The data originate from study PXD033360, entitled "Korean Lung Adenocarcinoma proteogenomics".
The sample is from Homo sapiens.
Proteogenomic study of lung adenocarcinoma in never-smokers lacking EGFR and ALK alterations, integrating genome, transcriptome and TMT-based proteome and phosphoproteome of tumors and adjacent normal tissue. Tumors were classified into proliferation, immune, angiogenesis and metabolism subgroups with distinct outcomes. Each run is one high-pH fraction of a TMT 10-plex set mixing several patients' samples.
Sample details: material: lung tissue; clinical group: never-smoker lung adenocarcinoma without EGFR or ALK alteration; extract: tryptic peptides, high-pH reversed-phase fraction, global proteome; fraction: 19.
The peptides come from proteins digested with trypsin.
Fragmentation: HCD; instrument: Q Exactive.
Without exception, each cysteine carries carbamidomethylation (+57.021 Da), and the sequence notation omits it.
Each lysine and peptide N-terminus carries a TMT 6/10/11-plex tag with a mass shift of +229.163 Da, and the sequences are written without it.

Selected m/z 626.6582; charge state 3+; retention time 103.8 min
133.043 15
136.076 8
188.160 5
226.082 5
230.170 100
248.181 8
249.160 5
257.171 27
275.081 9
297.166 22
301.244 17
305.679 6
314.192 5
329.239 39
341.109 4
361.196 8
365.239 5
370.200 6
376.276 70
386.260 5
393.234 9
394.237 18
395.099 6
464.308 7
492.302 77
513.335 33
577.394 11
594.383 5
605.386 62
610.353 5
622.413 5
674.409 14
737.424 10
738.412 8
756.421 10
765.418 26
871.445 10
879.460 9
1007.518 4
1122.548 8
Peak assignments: imm C(cam) (133.04), imm Y (136.08), intact tag (230.17), y2++ (257.17), int(CN) (275.08), a1 (301.24), y3-NH3++ (305.68), y3++ (314.19), b1 (329.24), y4-NH3++ (370.20), y1 (376.28), a2 (464.31), b2 (492.30), y2 (513.34), a3 (577.39), b3 (605.39), y3-NH3 (610.35), a4 (737.42), y4-H2O (738.41), y4 (756.42), b4 (765.42), y5 (871.45), b5 (879.46), b6 (1007.52), b7 (1122.55)
Assignment: VYLCNQDENHK
Probability: 99%
PTMs: only the fixed ones
Calculated mass: 1876.9507 Da
Matched intensity: 83%
Bonds covered: 10 of 10
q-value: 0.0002
Taxon: Homo sapiens
Residues the ladder does not order: none